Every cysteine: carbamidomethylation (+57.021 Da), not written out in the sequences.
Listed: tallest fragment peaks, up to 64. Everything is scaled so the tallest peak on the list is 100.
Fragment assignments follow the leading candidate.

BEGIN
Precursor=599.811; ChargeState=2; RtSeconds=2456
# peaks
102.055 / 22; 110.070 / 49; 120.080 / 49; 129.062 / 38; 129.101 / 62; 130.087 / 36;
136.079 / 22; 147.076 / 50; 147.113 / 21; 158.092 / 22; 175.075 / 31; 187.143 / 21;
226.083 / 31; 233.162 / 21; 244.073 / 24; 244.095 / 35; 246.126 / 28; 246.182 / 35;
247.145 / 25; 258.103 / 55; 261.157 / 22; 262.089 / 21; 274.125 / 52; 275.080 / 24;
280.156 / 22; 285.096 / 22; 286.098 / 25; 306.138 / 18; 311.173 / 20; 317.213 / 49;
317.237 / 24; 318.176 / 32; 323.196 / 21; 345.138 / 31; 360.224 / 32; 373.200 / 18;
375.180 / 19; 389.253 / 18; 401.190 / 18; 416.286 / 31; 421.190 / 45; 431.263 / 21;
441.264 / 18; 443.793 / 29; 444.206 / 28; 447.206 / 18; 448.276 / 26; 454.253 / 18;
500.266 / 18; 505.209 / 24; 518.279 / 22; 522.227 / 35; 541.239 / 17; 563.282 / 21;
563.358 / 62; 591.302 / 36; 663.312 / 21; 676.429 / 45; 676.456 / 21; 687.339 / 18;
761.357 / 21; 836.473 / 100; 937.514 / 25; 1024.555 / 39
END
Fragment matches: y(1) +K (147.113), y(2) +V (246.182), y(3) +A (317.213), y(4) +V (416.286), y(5) +F (563.358), y(6) +L (676.429), y(7) +C (836.473), y(8) +T (937.514), y(9) +S (1024.555), y(1)-H2O (129.101), y(1)-NH3 (130.087), b(3)-H2O (244.095), b(4)-H2O (345.138), a(2) (147.076), parent-NH3++ (591.302), CLF internal (421.190), LFVA internal (431.263), immonium F (120.080)
Top hit: SSSTCLFVAVK [99%]
Mods: only the fixed ones; Chemical formula: C52H87N13O17S; Cleavages seen: 9 of 10; Neutral mass: 1197.607 Da; Order not fixed by the main ion series: none

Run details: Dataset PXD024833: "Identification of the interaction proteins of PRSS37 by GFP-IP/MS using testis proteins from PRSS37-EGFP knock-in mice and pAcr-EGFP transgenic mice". Organism: Mus musculus. Testis lysates immunoprecipitated with anti-GFP mAb magnetic beads; SDS elution, TCA precipitation, reduction/alkylation, trypsin digestion; nanoLC C18 90 min gradient on TripleTOF 5600, IDA mode. The proteins were cleaved with trypsin. Note that the instrument was TripleTOF 5600.